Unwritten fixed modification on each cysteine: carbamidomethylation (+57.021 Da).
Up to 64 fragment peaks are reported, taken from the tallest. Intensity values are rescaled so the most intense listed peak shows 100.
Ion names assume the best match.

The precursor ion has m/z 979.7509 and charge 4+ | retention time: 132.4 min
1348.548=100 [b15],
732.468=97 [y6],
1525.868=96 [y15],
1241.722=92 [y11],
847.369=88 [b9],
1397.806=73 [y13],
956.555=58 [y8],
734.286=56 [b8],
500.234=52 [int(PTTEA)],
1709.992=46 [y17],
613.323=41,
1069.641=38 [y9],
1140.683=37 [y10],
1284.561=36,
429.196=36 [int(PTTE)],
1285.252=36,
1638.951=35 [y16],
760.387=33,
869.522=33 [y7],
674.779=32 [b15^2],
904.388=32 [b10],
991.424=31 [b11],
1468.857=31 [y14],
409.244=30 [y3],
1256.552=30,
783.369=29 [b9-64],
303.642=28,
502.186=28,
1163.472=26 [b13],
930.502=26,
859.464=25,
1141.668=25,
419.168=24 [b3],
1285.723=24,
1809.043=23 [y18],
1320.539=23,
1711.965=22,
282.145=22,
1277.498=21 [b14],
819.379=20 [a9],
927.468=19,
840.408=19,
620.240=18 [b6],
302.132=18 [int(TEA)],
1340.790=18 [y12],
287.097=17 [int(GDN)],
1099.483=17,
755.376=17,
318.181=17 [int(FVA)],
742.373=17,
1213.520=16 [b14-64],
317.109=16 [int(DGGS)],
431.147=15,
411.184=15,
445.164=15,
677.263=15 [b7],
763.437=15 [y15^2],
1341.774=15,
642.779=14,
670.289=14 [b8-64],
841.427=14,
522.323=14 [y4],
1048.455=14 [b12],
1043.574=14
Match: RM[Oxidation]DGGSGGLGSGDNAPTTEALFVALGAGVTALSHPLLYVK - 0.99
Theoretical neutral mass: 3914.9837 Da
Precursor error: -2.3 ppm
Backbone bonds with an ion: 26 of 39
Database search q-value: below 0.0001
Protein match: Mitochondrial carrier homolog 1 (MTCH1, Q9NZJ7)
Residues: 64-103
Species: Homo sapiens

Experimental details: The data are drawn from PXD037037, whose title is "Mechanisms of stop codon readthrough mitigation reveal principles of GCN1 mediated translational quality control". Species listed for the study: Caenorhabditis elegans and Homo sapiens. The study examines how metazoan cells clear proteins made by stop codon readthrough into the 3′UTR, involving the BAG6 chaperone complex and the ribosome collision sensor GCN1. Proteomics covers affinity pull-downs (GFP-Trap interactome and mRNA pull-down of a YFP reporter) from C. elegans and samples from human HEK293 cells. The digesting enzyme was trypsin. The instrument in this experiment was Q Exactive HF; ions were fragmented by HCD.